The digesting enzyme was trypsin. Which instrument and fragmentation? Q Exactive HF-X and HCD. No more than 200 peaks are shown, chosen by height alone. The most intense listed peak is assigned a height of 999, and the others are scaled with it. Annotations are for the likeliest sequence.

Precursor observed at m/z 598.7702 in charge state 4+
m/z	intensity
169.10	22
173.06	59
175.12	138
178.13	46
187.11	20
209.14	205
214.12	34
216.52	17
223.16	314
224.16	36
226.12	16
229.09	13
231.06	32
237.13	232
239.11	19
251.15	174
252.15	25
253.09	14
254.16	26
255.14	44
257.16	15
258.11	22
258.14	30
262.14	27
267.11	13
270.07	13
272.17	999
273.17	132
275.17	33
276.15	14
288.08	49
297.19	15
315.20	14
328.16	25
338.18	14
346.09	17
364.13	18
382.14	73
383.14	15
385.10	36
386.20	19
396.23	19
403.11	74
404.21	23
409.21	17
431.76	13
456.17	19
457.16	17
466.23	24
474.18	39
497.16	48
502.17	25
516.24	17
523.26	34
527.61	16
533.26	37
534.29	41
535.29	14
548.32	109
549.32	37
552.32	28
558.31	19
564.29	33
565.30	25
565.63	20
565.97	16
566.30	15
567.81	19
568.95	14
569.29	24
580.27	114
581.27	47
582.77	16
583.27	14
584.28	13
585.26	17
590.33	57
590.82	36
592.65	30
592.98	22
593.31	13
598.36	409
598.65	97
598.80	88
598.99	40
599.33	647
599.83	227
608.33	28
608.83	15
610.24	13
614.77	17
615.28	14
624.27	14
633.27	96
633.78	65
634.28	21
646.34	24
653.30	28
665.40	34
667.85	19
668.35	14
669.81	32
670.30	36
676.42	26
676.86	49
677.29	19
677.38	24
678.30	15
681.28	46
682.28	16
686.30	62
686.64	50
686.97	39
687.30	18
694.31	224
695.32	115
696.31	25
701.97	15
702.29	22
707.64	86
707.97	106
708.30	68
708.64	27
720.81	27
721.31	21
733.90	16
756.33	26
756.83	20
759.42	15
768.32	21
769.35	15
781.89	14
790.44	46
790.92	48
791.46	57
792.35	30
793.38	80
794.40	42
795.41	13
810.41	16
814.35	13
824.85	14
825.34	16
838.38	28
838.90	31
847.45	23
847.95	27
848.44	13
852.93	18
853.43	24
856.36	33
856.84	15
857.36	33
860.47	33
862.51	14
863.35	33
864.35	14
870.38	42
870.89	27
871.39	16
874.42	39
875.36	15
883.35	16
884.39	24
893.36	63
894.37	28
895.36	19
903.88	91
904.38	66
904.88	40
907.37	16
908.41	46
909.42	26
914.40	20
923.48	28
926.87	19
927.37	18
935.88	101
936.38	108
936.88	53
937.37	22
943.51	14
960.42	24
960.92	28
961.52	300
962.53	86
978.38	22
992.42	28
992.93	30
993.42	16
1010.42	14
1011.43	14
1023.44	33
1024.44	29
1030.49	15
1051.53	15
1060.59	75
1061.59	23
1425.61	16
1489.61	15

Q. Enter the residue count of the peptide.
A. 22 residues.

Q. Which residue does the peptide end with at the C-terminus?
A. Arginine [R].

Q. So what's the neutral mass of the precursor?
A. 2391.052 Da = 4 × (m/z − 1.00728).

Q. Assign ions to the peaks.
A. y1 (175.12) | a2 (223.16) | a2 13C (224.16) | b2 (251.15) | b2 13C (252.15) | y2-18 (254.16) | y2-17 (255.14) | y2 (272.17) | y2 13C (273.17) | internal DHE-18 (364.13) | internal DHE (382.14) | internal DHE 13C (383.14) | b4 (409.21) | internal DHED (497.16) | y4 (516.24) | y10^2+ (582.77) | y10^2+ 13C (583.27) | b12^2+ (614.77) | b12^2+ 13C (615.28) | y5 (653.30) | b7 (670.30) | b20^3+ (707.64) | b20^3+ 13C (707.97) | b20^3+ 13C2 (708.30) | b20^3+ 13C3 (708.64) | b14^2+ (720.81) | b14^2+ 13C (721.31) | b15^2+ (756.33) | b15^2+ 13C (756.83) | y6 (768.32) | b9 (856.36) | b9 13C (857.36) | b17^2+ (870.38) | b17^2+ 13C (870.89) | b17^2+ 13C2 (871.39) | y18^2+ (992.42) | y18^2+ 13C (992.93) | y18^2+ 13C2 (993.42)

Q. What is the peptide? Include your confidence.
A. HIGTGGM(ox)ADTRDPDALDHEDPR (very high, 99%)
Looks chimeric with: HVTTLIEEQK (2+, m/z 599.33): b2 (237.13) | y2 (275.17) | b3 (338.18) | y3 (404.21) | b5 (552.32) | y5 (646.34) | b6 (665.40) | y6 (759.42) | y7 (860.47) | b8 (923.48) | y8 (961.52) | y9 (1060.59)